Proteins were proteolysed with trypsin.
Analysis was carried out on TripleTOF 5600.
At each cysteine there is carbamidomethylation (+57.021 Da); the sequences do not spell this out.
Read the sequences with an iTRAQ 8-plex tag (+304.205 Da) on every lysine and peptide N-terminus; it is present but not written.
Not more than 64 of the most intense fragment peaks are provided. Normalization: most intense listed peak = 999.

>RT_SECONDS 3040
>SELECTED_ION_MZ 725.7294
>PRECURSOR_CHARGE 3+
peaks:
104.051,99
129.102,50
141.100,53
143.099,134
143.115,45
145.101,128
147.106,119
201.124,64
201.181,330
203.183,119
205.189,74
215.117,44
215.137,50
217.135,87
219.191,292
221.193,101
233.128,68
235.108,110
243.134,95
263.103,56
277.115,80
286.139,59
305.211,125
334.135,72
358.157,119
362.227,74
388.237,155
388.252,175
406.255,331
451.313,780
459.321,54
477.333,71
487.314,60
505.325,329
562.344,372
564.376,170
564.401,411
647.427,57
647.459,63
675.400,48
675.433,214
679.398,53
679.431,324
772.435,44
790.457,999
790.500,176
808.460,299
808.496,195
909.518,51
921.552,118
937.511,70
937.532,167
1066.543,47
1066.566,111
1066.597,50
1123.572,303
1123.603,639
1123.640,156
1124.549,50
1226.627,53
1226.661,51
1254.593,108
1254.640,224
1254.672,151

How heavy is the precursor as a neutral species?
2174.166 Da [(m/z − 1.00728) × 3].

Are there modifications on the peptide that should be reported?
None to report.

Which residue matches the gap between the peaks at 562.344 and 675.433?
Here the gap is 113.089, a match for leucine or isoleucine (L/I) with its residue mass of 113.084.

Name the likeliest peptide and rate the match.
1) TVGLDFEGMIEDIK, 99%

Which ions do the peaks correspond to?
[(451.313, "y_1"), (564.401, "y_2"), (679.431, "y_3"), (808.460, "y_4"), (921.552, "y_5"), (406.255, "b_1"), (505.325, "b_2"), (562.344, "b_3"), (675.433, "b_4"), (790.457, "b_5"), (937.532, "b_6"), (1066.566, "b_7"), (1123.603, "b_8"), (1254.640, "b_9"), (487.314, "b_2-18"), (772.435, "b_5-18"), (477.333, "a_2"), (1226.627, "a_9"), (215.137, "internal IE-28"), (235.108, "internal DF-28"), (243.134, "internal IE"), (263.103, "internal DF"), (277.115, "internal FE"), (286.139, "internal GLD"), (334.135, "internal FEG"), (358.157, "internal IED"), (104.051, "immonium M"), (305.211, "cleaved tag")]

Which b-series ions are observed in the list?
b1, b2, b3, b4, b5, b6, b7, b8 and b9.

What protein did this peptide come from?
Aspartate aminotransferase (Ahy_A06g030505, A0A445CWF5), residues 216 to 229; number of other genes with the same peptide: 1.

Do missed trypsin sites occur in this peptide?
Count: 0.

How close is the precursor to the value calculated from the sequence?
The calculated m/z equals 725.7324; accordingly, the error equals -4.2 ppm.